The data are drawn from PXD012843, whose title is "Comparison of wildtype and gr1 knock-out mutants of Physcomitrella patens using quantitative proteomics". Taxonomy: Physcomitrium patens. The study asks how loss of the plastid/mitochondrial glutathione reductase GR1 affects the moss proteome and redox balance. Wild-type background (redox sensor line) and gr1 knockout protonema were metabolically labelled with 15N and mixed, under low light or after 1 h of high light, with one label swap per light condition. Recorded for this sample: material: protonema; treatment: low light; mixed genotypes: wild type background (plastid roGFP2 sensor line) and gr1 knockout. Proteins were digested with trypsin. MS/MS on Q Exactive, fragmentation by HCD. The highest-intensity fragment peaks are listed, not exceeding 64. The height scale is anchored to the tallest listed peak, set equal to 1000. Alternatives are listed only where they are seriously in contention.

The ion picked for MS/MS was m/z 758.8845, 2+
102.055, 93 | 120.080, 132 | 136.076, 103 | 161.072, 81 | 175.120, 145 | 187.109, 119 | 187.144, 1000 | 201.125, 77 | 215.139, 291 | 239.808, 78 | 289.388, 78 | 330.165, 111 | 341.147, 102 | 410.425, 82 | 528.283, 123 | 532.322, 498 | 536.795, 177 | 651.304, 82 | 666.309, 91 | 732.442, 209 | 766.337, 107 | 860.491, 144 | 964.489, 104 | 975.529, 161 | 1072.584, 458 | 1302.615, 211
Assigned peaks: imm(F) = 120.080 | y1 = 175.120 | a2 = 187.144 | int. SL = 201.125 | b2 = 215.139 | b3 = 330.165 | int. PDQ = 341.147 | y9-17^2 = 528.283 | y4 = 532.322 | y9^2 = 536.795 | y6 = 732.442 | y7 = 860.491 | y8 = 975.529 | y9 = 1072.584 | y11 = 1302.615
Best match: TLDDPDQSLPFIR [0.99]
Calculated monoisotopic mass: 1515.7569 Da
Intensity explained: 79%
From protein: Uroporphyrinogen decarboxylase (LOC112290427, A0A2K1JLF0)
Protein positions: 180-192
Protein's organism: Physcomitrium patens
Precursor neutral mass: 1515.754 Da
Stretches of unproven order: T1-L2, S8-L9, P10-I12